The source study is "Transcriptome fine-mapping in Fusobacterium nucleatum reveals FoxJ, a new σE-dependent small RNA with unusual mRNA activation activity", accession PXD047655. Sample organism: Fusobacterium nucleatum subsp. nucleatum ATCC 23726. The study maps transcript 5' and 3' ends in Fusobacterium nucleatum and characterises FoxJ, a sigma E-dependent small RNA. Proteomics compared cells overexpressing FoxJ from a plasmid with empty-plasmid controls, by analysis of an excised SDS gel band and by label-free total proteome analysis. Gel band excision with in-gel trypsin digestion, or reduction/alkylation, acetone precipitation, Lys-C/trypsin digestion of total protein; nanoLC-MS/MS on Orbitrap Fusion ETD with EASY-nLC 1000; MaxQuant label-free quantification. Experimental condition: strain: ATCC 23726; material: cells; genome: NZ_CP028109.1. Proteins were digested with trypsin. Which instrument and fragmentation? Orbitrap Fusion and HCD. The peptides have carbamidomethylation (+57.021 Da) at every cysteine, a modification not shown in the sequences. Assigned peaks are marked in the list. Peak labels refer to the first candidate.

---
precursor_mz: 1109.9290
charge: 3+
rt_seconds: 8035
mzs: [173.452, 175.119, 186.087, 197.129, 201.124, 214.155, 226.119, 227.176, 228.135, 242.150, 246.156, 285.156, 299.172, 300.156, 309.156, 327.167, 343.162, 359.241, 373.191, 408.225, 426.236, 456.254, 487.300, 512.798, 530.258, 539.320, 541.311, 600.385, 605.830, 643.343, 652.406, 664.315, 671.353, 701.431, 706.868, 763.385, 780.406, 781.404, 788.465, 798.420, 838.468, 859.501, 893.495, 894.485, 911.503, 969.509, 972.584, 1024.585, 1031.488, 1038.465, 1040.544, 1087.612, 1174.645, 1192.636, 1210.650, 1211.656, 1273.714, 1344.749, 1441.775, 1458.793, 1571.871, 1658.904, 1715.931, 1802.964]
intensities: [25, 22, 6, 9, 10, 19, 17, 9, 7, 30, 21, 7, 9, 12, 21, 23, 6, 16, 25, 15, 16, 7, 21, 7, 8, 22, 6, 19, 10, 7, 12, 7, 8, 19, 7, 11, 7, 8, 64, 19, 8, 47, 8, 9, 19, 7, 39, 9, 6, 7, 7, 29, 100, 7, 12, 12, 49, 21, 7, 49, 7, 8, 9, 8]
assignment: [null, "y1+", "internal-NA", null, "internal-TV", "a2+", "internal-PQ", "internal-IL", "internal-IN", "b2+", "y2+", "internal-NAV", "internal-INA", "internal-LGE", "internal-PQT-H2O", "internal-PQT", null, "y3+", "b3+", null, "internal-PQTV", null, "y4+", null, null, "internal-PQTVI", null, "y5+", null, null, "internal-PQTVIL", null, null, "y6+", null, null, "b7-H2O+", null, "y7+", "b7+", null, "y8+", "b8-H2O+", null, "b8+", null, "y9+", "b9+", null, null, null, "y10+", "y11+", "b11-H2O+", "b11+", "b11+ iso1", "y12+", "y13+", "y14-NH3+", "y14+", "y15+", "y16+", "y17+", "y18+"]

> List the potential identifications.
QLMPQTVILGEMALSGSINAVSDLASTLQIAR
Estimated probability: 99%

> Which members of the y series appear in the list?
y1, y2, y3, y4, y5, y6, y7, y8, y9, y10, y11, y12, y13, y14, y15, y16, y17 and y18.

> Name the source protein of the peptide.
Uncharacterized protein (HMPREF0397_1326, D5RDP1), residues 593 to 624.